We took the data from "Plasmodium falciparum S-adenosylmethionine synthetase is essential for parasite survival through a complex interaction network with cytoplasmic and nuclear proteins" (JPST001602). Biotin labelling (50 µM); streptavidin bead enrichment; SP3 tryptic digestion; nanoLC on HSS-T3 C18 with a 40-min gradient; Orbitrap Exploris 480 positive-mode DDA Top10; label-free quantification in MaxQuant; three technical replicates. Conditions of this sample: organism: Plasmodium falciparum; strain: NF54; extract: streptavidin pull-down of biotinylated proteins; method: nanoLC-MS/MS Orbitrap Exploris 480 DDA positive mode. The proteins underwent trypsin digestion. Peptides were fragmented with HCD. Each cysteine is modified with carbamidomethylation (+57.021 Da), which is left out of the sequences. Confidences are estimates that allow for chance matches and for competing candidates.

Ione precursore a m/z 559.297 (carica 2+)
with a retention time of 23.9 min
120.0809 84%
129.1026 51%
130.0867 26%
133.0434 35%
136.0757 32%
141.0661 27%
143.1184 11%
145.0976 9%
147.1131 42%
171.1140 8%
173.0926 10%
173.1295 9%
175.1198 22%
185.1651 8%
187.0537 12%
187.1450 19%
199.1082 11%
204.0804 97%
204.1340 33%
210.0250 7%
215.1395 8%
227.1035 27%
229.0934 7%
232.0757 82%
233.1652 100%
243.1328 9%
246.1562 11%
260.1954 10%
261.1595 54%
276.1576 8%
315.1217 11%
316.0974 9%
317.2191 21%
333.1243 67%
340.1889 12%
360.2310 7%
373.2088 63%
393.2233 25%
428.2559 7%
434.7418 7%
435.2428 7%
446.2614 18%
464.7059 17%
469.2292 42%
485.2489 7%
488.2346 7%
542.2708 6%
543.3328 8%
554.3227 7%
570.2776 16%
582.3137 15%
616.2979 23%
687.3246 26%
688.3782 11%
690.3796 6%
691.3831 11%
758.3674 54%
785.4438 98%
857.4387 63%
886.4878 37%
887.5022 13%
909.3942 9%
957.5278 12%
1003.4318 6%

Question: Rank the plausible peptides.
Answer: FIVAAGADPEK
Confidence: fairly high, 90%

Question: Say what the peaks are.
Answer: 233.1652 = a(2), 120.0809 = immonium F, 857.4387 = y(9), 373.2088 = y(3), 261.1595 = b(2), 758.3674 = y(8), 129.1026 = y(1)-H2O, 147.1131 = y(1), 687.3246 = y(7), 130.0867 = y(1)-NH3, 616.2979 = y(6), 276.1576 = y(2), 488.2346 = y(4), 360.2310 = b(3)

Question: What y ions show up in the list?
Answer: y1, y2, y3, y4, y6, y7, y8 and y9.

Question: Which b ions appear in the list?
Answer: b2 and b3.